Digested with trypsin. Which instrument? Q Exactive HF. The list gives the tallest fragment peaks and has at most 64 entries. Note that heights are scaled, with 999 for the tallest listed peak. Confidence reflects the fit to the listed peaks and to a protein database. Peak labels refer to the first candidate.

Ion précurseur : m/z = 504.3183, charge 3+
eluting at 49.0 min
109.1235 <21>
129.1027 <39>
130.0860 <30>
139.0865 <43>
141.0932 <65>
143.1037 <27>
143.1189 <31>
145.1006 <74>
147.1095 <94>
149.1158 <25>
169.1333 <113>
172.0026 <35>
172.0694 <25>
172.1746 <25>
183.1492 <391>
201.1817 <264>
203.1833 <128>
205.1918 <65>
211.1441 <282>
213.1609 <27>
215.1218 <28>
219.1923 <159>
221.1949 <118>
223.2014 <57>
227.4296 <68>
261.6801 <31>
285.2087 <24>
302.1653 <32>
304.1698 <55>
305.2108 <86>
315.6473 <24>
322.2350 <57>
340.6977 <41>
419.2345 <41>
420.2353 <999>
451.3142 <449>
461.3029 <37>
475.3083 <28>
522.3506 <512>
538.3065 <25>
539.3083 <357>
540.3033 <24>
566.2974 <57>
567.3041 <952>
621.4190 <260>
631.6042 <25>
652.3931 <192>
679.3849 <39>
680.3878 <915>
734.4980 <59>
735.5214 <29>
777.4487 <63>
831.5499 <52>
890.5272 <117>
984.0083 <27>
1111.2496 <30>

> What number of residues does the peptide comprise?
Its length is 8 residues.

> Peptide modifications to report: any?
Yes, the peptide has an iTRAQ 8-plex tag on the N-terminus and an iTRAQ 8-plex tag on K8.

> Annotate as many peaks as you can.
ion	m/z
LP-CO internal	183.1492
LP internal	211.1441
y(2)(2+)	261.6801
tag ion	305.2108
b(1)	420.2353
y(1)	451.3142
y(2)	522.3506
a(2)	539.3083
b(2)	567.3041
y(3)	621.4190
a(3)	652.3931
b(3)	680.3878
y(4)	734.4980
b(4)	777.4487
y(5)	831.5499
b(5)	890.5272

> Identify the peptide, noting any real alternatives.
[+304.2054]-DFLPLVAK[+304.2054]
Chance of being right: 0.99

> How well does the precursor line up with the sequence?
Theoretical m/z = 504.3200, thus error = -3.3 ppm.

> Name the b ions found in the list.
b1, b2, b3, b4 and b5.

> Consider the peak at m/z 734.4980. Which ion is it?
m/z 734.4980 = y(4); the last 4 residues (LVAK), charge 1+.